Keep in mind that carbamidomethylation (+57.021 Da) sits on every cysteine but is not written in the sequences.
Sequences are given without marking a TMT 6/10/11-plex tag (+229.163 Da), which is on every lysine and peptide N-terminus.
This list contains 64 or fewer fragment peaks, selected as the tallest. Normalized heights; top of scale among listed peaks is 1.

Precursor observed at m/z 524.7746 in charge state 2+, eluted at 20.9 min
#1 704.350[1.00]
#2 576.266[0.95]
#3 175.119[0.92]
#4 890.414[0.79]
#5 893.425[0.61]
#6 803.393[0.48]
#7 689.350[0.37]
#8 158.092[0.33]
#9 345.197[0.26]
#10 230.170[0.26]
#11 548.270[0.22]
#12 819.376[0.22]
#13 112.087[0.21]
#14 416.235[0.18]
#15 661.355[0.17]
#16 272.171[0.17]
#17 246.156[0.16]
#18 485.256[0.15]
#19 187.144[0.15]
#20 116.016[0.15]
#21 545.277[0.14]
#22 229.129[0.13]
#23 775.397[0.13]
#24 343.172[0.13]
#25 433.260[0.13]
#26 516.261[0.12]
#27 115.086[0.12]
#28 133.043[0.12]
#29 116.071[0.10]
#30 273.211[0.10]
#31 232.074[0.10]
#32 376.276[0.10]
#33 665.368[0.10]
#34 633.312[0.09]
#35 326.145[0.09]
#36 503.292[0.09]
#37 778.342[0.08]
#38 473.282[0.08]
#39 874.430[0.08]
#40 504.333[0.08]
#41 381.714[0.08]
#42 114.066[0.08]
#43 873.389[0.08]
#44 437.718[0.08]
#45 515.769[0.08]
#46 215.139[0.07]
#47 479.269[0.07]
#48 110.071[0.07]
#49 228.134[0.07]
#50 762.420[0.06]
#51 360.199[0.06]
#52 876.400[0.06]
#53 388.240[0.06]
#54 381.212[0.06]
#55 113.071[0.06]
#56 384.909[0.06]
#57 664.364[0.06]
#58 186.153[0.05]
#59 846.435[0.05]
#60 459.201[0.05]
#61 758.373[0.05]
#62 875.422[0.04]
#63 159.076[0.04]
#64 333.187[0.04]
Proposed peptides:
#1 DACLNAR (prob. 99%)
Modified residues: only the fixed ones
Formula: C39[13C]4H74N13[15N]O14S
Bonds covered: 6 of 6
Organism: Mus musculus
Observed mass: 1047.535 Da
Order taken from the database: none
Peak labels:
- 112.087: imm R-NH3
- 133.043: imm C(cam)
- 158.092: y1-NH3
- 175.119: y1
- 228.134: internal LN
- 229.129: y2-NH3
- 230.170: tag ion
- 232.074: internal AC
- 246.156: y2
- 343.172: y3-NH3
- 345.197: b1
- 360.199: y3
- 388.240: a2
- 416.235: b2
- 459.201: internal ACLN
- 473.282: y4
- 515.769: precursor-H2O 2+
- 516.261: precursor-NH3 2+
- 548.270: a3
- 576.266: b3
- 633.312: y5
- 661.355: a4
- 689.350: b4
- 704.350: y6
- 775.397: a5
- 803.393: b5
- 846.435: a6
- 874.430: b6

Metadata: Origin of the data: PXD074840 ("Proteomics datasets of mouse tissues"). The sample analysed here came from Mus musculus. Sample conditions: strain: C57BL/6N; sex: male and female mixed in TMT set. The digesting enzyme was trypsin. Spectra were acquired by HCD fragmentation; the instrument was Orbitrap Exploris 240.